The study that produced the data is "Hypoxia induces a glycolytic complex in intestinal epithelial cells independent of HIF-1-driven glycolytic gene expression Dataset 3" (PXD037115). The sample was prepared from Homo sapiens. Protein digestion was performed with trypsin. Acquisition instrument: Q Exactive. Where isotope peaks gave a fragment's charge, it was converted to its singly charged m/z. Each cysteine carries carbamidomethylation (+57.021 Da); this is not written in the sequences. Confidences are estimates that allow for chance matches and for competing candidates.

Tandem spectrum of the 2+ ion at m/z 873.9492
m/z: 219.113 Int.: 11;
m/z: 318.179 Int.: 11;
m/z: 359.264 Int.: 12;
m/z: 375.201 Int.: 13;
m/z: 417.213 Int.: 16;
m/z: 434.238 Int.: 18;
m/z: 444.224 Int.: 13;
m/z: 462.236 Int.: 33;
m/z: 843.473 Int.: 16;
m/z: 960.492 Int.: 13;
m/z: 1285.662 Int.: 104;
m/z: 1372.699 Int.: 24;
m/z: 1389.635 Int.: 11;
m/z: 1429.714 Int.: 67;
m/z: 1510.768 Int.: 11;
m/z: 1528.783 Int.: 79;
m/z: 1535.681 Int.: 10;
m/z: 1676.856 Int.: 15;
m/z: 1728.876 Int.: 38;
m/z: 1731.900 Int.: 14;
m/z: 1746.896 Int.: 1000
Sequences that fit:
#1 AFVGSPVEDNEKDLVK (confidence 0.90)
Modified residues: none
Molecular formula: C77H123N19O27
Calculated mass: 1745.8836 Da
Precursor error: +0.2 ppm
Explained intensity: 92%
Cleavages seen: 6 of 15
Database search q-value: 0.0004
Source protein: 26S proteasome non-ATPase regulatory subunit 4 (PSMD4, P55036)
Location: 111-126
Organism: Homo sapiens
Residues the ladder does not order: A1-F2, P6-E8, D9-D13, L14-K16
Peak assignments:
- 219.11: b2+
- 318.18: b3+
- 359.26: y3+
- 375.20: b4+
- 434.24: a5+
- 444.22: b5-H2O+
- 462.24: b5+
- 960.49: y8+
- 1285.66: y11+
- 1372.70: y12+
- 1429.71: y13+
- 1510.77: y14-H2O+
- 1528.78: y14+
- 1746.90: precursor+